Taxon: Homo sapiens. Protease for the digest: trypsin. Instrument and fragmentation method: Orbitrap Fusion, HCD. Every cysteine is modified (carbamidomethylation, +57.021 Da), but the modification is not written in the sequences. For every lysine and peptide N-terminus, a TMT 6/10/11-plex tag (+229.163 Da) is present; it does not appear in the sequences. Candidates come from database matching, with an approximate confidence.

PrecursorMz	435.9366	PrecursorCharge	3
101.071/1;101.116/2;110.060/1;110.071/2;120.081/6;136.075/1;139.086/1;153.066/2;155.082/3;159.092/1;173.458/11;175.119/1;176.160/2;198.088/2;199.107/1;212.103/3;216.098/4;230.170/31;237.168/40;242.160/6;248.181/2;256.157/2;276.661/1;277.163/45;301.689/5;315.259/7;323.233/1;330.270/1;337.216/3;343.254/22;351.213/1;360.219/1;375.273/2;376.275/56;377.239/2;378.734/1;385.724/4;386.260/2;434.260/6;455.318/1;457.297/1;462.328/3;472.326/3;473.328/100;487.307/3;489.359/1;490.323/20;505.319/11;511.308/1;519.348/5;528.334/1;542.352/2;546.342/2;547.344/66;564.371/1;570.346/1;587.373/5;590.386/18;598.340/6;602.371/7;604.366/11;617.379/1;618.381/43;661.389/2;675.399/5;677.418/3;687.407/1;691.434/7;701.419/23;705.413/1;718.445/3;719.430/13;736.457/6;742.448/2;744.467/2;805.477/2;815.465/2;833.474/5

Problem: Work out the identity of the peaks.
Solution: y1 +K 376.275 | y2 +P 473.328 | y2++ 237.168 | y3 +N 587.373 | b1 +L 343.254 | b2 +F 490.323 | b3 +G 547.344 | b4 +A 618.381 | b5 +T 719.430 | b6 +N 833.474 | y2-H2O 455.318 | y3-NH3 570.346 | b5-H2O 701.419 | b6-H2O 815.465 | a1 315.259 | a2 462.328 | a3 519.348 | a4 590.386 | a5 691.434 | a6 805.477 | TN-H2O internal 198.088 | NP internal 212.103 | TN internal 216.098 | immonium F 120.081 | cleaved tag 230.170

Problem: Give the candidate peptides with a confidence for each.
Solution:
1) LFGATNPK, near certain

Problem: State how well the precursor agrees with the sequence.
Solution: The theoretical m/z is 435.9359, which gives an error of +1.6 ppm.

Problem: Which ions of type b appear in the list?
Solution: b1, b2, b3, b4, b5 and b6.

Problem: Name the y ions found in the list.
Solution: y1, y2 and y3.

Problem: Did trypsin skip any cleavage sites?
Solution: None present.